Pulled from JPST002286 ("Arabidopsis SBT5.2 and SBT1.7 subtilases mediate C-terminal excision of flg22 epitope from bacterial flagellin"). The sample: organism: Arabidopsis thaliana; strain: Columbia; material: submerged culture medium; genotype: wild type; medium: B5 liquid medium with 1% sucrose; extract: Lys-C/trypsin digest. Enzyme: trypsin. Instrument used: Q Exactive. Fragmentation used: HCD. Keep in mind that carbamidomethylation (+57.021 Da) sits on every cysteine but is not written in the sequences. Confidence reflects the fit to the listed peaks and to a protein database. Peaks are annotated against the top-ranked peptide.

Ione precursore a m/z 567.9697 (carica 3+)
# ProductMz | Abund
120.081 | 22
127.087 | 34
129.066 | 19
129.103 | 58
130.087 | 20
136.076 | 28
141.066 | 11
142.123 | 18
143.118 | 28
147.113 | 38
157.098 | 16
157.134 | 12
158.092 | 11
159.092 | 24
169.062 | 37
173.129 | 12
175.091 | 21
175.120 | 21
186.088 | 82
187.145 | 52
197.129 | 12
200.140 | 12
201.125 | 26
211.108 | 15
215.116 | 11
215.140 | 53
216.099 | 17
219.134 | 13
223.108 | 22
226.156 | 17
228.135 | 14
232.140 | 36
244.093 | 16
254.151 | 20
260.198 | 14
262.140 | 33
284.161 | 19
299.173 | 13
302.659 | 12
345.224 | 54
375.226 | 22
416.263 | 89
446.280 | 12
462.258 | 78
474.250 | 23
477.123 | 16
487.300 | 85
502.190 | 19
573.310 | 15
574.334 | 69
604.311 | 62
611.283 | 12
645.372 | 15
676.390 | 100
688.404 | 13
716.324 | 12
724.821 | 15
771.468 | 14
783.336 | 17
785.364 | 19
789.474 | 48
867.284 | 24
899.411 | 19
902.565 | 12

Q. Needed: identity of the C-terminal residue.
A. Lysine [K].

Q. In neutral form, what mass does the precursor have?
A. Mass (neutral) 1700.887 Da, computed as (m/z − 1.00728) × 3.

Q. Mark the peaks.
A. 147.11 [y1 +K], 262.14 [y2 +D], 375.23 [y3 +L], 462.26 [y4 +S], 676.39 [y6 +TL], 789.47 [y7 +L], 902.57 [y8 +L], 186.09 [b2 +GQ], 299.17 [b3 +I], 129.10 [y1-H2O], 130.09 [y1-NH3], 771.47 [y7-H2O], 169.06 [b2-NH3], 611.28 [b6-NH3], 783.34 [b8-NH3], 158.09 [a2]

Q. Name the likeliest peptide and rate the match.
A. GQITNNGDLLTLSLDK (confidence 0.99)

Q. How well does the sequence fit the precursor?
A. A theoretical m/z of 567.9721 puts the error at -4.2 ppm.

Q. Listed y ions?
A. y1, y2, y3, y4, y6, y7 and y8.

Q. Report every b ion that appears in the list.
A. b2 and b3.